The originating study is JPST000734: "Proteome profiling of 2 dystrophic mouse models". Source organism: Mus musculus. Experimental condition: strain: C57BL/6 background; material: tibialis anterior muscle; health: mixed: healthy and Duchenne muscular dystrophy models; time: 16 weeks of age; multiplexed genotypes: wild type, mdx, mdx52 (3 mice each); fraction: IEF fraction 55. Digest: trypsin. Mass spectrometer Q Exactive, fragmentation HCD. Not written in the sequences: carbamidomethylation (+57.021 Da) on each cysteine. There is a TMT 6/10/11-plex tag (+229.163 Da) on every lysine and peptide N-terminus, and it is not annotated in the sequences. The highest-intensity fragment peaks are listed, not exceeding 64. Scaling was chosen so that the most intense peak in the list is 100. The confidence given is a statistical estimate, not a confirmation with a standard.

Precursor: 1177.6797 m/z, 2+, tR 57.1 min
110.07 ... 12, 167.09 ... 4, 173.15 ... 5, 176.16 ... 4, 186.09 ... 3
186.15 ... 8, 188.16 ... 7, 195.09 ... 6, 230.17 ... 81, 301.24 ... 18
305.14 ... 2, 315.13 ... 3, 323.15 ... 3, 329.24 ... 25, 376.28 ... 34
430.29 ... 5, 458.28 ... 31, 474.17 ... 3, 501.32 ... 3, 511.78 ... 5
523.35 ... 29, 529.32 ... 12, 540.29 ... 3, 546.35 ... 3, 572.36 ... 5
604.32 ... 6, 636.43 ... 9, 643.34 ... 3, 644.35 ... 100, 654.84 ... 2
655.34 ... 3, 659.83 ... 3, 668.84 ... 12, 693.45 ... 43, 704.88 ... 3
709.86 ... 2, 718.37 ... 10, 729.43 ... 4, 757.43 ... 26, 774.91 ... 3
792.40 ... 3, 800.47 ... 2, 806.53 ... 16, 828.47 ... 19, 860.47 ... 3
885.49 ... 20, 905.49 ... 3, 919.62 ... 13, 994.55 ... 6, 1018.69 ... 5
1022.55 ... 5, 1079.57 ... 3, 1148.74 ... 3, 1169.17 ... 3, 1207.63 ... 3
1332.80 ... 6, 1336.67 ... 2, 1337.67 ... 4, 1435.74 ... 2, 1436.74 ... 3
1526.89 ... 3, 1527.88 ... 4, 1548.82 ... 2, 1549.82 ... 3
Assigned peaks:
  376.28 y1 +K
  523.35 y2 +F
  636.43 y3 +L
  693.45 y4 +G
  806.53 y5 +I
  919.62 y6 +L
  1018.69 y7 +V
  1332.80 y10 +GQE
  1526.89 y12 +GH
  329.24 b1 +V
  458.28 b2 +E
  529.32 b3 +A
  644.35 b4 +D
  757.43 b5 +L
  828.47 b6 +A
  885.49 b7 +G
  1022.55 b8 +H
  1079.57 b9 +G
  540.29 b9++
  1207.63 b10 +Q
  604.32 b10++
  1336.67 b11 +E
  668.84 b11++
  1435.74 b12 +V
  718.37 b12++
  1548.82 b13 +L
  774.91 b13++
  659.83 b11-H2O++
  709.86 b12-NH3++
  301.24 a1
  430.29 a2
  501.32 a3
  729.43 a5
  800.47 a6
  994.55 a8
  1169.17 parent-NH3++
  167.09 int. GH-CO
  186.09 int. GQ
  195.09 int. GH
  315.13 int. GQE
  323.15 int. HGQ
  110.07 Imm-H
  230.17 cleaved tag
  1436.74 b12 13C
  1527.88 y12 13C
  1549.82 b13 13C
Suggested sequence: VEADLAGHGQEVLIGLFK
Assignment confidence: near certain
Modified residues: only the fixed ones
Chemical formula: C102[13C]8H178N24[15N]2O30
Monoisotopic mass: 2353.3411 Da
Intensity explained: 90%
Bond coverage: 17 of 17
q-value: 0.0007
Organism: Mus musculus
Neutral mass: 2353.345 Da
Order taken from the database: none